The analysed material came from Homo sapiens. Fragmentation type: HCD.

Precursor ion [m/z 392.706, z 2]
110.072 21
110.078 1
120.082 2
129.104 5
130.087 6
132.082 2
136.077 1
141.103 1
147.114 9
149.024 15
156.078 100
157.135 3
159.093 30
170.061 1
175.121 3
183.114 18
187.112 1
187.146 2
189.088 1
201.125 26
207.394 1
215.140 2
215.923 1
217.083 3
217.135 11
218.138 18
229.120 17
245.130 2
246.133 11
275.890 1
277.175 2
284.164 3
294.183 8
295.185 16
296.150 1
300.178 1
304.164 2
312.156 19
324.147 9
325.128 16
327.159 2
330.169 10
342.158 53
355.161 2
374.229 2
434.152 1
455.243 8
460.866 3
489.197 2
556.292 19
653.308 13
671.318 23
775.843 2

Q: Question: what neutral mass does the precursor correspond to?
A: The m/z less the proton mass (1.00728), all multiplied by 2, is 783.397 Da.

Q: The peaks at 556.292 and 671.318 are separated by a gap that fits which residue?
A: Gap: 115.026 | Match: aspartate (D) | Residue mass: 115.027

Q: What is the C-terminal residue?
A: Histidine, symbol H.

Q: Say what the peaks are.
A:
y1 +H	156.078
y2 +W	342.158
y3 +L	455.243
y4 +T	556.292
y5 +D	671.318
b2 +LD	229.120
b3 +T	330.169
y2-H2O	324.147
y5-H2O	653.308
y5-H2O++	327.159
b3-H2O	312.156
a2	201.125
internal TL-CO	187.146
internal DT-CO	189.088
internal TL	215.140
internal DT	217.083
imm(H)	110.072
imm(W)	159.093

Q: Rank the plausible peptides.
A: LDTLWH [secure]

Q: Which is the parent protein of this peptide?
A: Cilia- and flagella-associated protein 77 (CFAP77, Q6ZQR2), residues 269 to 274.